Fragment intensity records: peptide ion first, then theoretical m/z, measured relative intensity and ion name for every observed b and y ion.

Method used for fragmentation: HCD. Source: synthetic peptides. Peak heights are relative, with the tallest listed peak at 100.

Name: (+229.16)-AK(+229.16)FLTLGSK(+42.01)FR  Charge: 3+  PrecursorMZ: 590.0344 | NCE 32
175.12; 46% [y1]
301.21; 17% [b1]
322.19; 5% [y2]
329.74; 41% [b2(2+)]
403.27; 68% [b3(2+)]
459.81; 100% [b4(2+)]
492.29; 8% [y3]
510.34; 99% [b5(2+)]
566.88; 56% [b6(2+)]
579.32; 14% [y4]
595.39; 39% [b7(2+)]
636.35; 64% [y5]
638.91; 42% [b8(2+)]
723.96; 38% [b9(2+)]
734.45; 16% [y10(2+)]
749.43; 36% [y6]
797.49; 18% [b10(2+)]
850.48; 54% [y7]
963.56; 14% [y8]
1110.63; 12% [y9]

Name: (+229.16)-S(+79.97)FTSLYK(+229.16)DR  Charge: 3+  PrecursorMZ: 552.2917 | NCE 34
175.12; 100% [y1]
290.15; 4% [y2]
324.21; 3% [y3(2+)]
397.17; 11% [b1]
405.74; 10% [y4(2+)]
462.28; 9% [y5(2+)]
505.80; 17% [y6(2+)]
544.24; 1% [b2]
556.32; 14% [y7(2+)]
629.85; 23% [y8(2+)]
647.40; 2% [y3]
683.36; 9% [b7(2+)]
740.88; 28% [b8(2+)]
810.47; 2% [y4]

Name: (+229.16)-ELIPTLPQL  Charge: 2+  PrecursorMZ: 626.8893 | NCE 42
132.10; 3% [y1]
260.16; 8% [y2]
357.21; 33% [y3]
359.21; 36% [b1]
472.30; 86% [b2]
585.38; 100% [b3]
682.43; 6% [b4]
783.48; 25% [b5]

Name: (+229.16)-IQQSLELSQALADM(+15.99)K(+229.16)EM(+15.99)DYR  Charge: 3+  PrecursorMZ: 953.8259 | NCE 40
175.12; 15% [y1]
338.18; 100% [y2]
343.25; 23% [b1]
453.21; 4% [y3]
471.31; 18% [b2]
599.37; 16% [b3]
686.40; 23% [b4]
799.49; 20% [b5]
928.53; 43% [b6]
1041.61; 14% [b7]
1128.65; 9% [b8]
1256.70; 5% [b9]
1327.74; 8% [b10]
1440.83; 3% [b11]
1511.86; 2% [b12]
1626.89; 4% [b13]